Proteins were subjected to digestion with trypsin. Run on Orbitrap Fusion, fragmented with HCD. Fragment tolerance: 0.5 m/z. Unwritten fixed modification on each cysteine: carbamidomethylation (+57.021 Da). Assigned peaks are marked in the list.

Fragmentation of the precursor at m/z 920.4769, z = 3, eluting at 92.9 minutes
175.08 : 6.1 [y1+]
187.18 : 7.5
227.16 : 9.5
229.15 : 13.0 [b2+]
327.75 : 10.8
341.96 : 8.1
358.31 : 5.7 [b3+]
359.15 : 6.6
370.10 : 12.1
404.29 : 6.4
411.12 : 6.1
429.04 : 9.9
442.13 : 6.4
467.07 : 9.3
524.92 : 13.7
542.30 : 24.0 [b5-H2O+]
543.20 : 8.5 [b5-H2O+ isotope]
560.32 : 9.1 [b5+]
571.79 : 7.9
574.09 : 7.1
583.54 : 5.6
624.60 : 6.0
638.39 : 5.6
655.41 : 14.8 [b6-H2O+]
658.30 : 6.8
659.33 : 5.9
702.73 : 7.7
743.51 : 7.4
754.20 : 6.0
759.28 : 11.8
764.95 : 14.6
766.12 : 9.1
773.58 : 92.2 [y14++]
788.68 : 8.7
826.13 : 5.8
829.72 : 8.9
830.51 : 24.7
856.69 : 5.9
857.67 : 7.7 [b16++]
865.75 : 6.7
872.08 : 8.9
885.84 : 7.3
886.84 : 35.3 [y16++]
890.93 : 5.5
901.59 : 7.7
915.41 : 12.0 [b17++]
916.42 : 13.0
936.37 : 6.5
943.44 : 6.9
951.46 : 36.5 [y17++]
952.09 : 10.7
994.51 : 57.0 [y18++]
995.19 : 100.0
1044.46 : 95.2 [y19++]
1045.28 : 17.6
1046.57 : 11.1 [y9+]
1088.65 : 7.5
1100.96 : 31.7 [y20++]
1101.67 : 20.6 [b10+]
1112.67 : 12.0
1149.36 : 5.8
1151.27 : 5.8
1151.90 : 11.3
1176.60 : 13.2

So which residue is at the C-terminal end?
The residue is arginine (R).

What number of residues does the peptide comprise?
A total of 25 residues.

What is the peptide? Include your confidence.
IDETTIVSELIPAESDDRYGLVPAR
Confidence in the match: high, 99%

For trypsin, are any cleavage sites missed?
1: after R18.

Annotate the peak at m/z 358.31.
The ion observed at m/z 358.31 is b3+. It represents the first 3 residues (IDE), charge 1+.